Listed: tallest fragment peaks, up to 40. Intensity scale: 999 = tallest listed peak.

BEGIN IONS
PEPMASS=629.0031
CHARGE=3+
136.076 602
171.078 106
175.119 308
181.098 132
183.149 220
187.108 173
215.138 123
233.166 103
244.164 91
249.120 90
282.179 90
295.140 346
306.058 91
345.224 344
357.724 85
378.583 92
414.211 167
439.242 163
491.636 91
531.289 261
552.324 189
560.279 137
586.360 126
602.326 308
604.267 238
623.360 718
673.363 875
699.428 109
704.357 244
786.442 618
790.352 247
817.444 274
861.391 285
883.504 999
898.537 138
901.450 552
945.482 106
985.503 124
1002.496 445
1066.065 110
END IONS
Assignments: 175.119 -> y1 +R; 345.224 -> y3 +GL; 531.289 -> y5 +AD; 602.326 -> y6 +A; 673.363 -> y7 +A; 786.442 -> y8 +I; 883.504 -> y9 +P; 439.242 -> b4; 552.324 -> b5 +L; 623.360 -> b6 +A; 901.450 -> b8 +YD; 1002.496 -> b9 +T; 282.179 -> internal PIA; 136.076 -> imm(Y)
Best match: RAPNLAYDTPIAAADGLR (0.99)
Chemical formula: C82H133N25O26; Calculated mass: 1883.9854 Da; Precursor error: +1.1 ppm; Cleavages seen: 11 of 17; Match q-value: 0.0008

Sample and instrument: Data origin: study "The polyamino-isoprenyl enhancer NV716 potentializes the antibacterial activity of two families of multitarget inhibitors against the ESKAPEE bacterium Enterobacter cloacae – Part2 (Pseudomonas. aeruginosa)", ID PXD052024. The sample comes from Pseudomonas aeruginosa BWHPSA046. The sample: strain: PAO1; material: total cell lysate; extract: streptavidin enrichment of desthiobiotin-clicked proteins. The proteins were cleaved with trypsin. Measured on Q Exactive Plus. The software merged each recognised isotope cluster into one peak at charge 1.